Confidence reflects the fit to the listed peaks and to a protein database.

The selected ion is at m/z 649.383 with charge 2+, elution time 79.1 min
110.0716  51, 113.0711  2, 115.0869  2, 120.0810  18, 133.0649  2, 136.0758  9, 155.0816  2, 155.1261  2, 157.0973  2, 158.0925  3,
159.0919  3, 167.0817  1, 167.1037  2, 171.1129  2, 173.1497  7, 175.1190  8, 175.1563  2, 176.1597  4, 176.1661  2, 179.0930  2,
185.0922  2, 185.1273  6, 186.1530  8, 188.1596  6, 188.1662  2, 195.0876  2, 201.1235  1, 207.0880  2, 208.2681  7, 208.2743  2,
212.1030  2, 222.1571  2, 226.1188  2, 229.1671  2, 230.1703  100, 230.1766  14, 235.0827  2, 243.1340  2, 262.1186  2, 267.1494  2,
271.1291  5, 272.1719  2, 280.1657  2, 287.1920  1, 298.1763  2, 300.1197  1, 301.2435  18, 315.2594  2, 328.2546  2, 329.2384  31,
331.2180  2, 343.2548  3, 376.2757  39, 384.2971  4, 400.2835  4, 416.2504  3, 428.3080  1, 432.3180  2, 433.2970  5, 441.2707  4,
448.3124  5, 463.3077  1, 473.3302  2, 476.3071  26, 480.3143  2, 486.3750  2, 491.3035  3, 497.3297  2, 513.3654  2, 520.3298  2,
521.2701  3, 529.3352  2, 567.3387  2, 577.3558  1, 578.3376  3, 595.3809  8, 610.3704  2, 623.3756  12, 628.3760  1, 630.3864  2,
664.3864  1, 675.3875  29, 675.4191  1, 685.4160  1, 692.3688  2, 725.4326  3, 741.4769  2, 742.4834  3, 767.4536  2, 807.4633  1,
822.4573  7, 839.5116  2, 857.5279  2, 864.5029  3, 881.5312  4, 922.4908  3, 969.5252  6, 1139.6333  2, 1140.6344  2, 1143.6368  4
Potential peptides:
* (tmt)-VFFPSDK(tmt) | 99%
Calculated mass: 1296.7484 Da; Share of listed intensity explained: 53%; Bonds covered: 6 of 6; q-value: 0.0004; From protein: Transcription elongation factor, mitochondrial (TEFM, Q96QE5); Location: 315-321; Neutral mass: 1296.751 Da
Peak identities: 230.1703 [tag ion]; 376.2757 [y1]; 329.2384 [b1]; 675.3875 [y4]; 476.3071 [b2]; 120.0810 [imm F]; 301.2435 [a1]; 623.3756 [b3]; 595.3809 [a3]; 822.4573 [y5]; 969.5252 [y6]; 448.3124 [a2]; 922.4908 [b6]; 491.3035 [y2]; 578.3376 [y3]; 300.1197 [int(PSD)]; 807.4633 [b5]

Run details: The sample was taken from Homo sapiens. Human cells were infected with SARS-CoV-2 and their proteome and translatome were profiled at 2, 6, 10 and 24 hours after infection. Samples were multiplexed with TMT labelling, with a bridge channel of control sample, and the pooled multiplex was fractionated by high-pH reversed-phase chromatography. Recorded for this sample: run type: fraction series; material: cells; fraction: 7. The digest was prepared with trypsin. The instrument in this experiment was Q Exactive HF; ions were fragmented by HCD.